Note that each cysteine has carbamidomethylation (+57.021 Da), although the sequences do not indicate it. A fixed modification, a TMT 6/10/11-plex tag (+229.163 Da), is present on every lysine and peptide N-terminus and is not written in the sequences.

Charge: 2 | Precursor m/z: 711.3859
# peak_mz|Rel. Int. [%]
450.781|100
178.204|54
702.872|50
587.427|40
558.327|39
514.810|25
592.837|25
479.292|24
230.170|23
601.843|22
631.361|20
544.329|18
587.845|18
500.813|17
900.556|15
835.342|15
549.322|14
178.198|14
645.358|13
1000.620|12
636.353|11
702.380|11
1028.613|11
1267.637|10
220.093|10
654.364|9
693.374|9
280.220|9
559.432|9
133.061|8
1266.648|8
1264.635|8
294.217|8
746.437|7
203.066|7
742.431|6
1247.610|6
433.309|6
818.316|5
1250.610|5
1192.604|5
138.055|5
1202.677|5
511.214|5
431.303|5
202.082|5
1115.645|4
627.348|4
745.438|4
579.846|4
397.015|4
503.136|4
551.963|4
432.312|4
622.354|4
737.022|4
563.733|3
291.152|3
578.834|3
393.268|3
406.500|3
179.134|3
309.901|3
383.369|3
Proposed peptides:
- KPTDGASSSN | firm, 99%
Modifications: only the fixed ones | Mass error: +0.6 ppm | Backbone bonds with an ion: 7 of 9 | From protein: Nuclear autoantigenic sperm protein (Nasp, Q99MD9) | Taxon: Mus musculus | Residues whose order the peaks leave open: P2-D4
Identified fragments: 702.87: parent-NH3²⁺; 587.43: b1; 558.33: b7²⁺; 514.81: b6²⁺; 592.84: b8-H2O²⁺; 479.29: b5²⁺; 230.17: whole tag; 601.84: b8²⁺; 900.56: b4; 835.34: y9; 549.32: b7-H2O²⁺; 645.36: b9²⁺; 1000.62: a6; 636.35: b9-H2O²⁺; 702.38: parent-H2O²⁺; 1028.61: b6; 220.09: y2; 559.43: a1; 133.06: y1; 203.07: y2-NH3; 818.32: y9-NH3; 1202.68: b8; 202.08: y2-H2O; 1115.65: b7

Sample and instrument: The sample was obtained from Mus musculus. Sample conditions: run type: fraction series; material: liver; genotype: Hlcs floxed; time: 24 h fasted; tmt mix: eGFP-injected control and iCre-injected Hlcs liver knockout; fraction: 2. enzyme=trypsin. Spectra were acquired by HCD fragmentation; the instrument was Orbitrap Fusion Lumos.